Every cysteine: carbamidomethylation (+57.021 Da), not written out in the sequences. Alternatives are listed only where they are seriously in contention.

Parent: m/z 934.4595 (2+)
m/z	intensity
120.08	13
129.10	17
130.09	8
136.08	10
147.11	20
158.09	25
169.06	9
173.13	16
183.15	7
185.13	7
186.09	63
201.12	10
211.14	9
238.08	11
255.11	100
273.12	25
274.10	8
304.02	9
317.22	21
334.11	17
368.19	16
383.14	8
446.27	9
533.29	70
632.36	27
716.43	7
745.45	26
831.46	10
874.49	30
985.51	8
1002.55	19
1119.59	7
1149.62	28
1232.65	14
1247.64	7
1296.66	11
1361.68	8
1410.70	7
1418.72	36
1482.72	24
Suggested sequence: NASIGEM[Oxidation]FQELVSEGIK [confident, 99%]
Mods: oxidation on M7
Monoisotopic mass: 1866.9033 Da
Protein match: Phosphoenolpyruvate synthase (ppsA, A0AAI8QG50)
Organism: Helicobacter cinaedi
Neutral mass: 1866.904 Da
What each peak is:
120.08 → immonium F
129.10 → y1-H2O
130.09 → y1-NH3
147.11 → y1
158.09 → a2
169.06 → b2-NH3
173.13 → internal SI-CO
186.09 → b2
201.12 → internal SI
255.11 → b3-H2O
273.12 → b3
274.10 → internal SEG
317.22 → y3
334.11 → internal GEM[Oxidation]
368.19 → b4-H2O
446.27 → y4
533.29 → y5
632.36 → y6
745.45 → y7
874.49 → y8
985.51 → y9-NH3
1002.55 → y9
1149.62 → y10
1296.66 → y11
1418.72 → y13-CH4SO
1482.72 → y13

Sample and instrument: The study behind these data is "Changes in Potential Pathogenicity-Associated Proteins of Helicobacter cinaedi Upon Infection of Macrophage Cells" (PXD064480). Organism: Helicobacter cinaedi CCUG 18818 = ATCC BAA-847. The sample: strain: ATCC BAA-847. Proteins were digested with trypsin. For these measurements the instrument was Q Exactive HF.